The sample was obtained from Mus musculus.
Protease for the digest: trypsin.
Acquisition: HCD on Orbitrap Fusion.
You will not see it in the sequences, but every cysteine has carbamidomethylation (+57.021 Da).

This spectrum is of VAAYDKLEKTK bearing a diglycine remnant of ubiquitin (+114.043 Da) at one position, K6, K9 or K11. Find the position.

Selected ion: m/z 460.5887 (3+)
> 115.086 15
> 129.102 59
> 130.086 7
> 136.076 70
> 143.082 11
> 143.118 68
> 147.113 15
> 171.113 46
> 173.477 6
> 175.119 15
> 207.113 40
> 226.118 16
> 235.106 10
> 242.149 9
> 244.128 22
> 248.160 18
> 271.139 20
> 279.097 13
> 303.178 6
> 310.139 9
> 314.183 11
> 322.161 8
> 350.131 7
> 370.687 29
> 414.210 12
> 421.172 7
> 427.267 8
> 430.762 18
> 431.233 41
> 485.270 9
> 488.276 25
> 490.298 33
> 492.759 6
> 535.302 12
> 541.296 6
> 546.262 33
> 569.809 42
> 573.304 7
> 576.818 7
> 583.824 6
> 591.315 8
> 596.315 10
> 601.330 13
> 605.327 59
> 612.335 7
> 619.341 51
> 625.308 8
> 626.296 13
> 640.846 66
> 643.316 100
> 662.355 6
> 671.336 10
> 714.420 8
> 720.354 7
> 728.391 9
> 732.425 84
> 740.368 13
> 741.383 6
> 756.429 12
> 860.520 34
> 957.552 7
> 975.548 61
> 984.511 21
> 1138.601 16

On the basis of y1 at 147.113 and y2 at 248.160, the site that fits is K9, not K11. y3 at 490.298, y4 at 619.341 and y5 at 732.425 will fit K9 but will not fit K6. It is on K9, making the peptide VAAYDKLEK[GG]TK.

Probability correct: 99%
Matched peaks:
147.113 y1
248.160 y2
490.298 y3
619.341 y4
732.425 y5
860.520 y6
430.762 y6++
975.548 y7
488.276 y7++
1138.601 y8
569.809 y8++
605.327 y9++
640.846 y10++
171.113 b2
242.149 b3
129.102 y1-H2O
130.086 y1-NH3
601.330 y4-H2O
714.420 y5-H2O
596.315 y9-H2O++
143.118 a2
115.086 internal AA-CO
143.082 internal AA
207.113 internal AY-CO
235.106 internal AY
244.128 internal DK
279.097 internal YD
421.172 internal AAYD
485.270 internal LEK[GG]
136.076 Y immonium